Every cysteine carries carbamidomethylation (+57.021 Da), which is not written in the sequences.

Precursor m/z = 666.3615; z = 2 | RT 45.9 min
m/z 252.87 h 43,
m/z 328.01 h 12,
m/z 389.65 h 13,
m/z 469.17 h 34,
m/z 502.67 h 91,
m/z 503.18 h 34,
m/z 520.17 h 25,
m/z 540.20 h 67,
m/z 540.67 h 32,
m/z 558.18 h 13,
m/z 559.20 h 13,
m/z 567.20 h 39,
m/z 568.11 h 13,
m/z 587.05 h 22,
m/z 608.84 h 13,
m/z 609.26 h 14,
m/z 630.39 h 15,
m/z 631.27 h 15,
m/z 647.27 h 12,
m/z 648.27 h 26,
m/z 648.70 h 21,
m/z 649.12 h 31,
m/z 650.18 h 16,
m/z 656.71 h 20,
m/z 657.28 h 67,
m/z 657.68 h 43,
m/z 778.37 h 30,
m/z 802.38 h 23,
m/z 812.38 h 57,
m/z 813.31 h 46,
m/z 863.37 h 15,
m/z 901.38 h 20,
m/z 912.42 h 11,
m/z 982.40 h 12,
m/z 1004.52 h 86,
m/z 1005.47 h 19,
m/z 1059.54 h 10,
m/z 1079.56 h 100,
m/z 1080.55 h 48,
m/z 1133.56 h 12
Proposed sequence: SNASAVTAAGIELK - confident, 99%
Modifications: none
Theoretical neutral mass: 1330.7092 Da
Mass error: -0.6 ppm
Matched intensity: 16%
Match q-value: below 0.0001
Assigned peaks:
y6+ 630.39
precursor-H2O++ 657.28
y8+ 802.38
b10-H2O+ 812.38
y9+ 901.38
y11+ 1059.54

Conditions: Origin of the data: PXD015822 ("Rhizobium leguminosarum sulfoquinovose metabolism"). Species sampled: Rhizobium cf. leguminosarum. Experimental condition: material: whole cell lysate; treatment: sulfoquinovose. Cleavage enzyme: trypsin. The spectra come from LTQ Orbitrap Elite, and fragmentation was by CID. Fragments were measured at unit resolution, so match them within 0.5 m/z.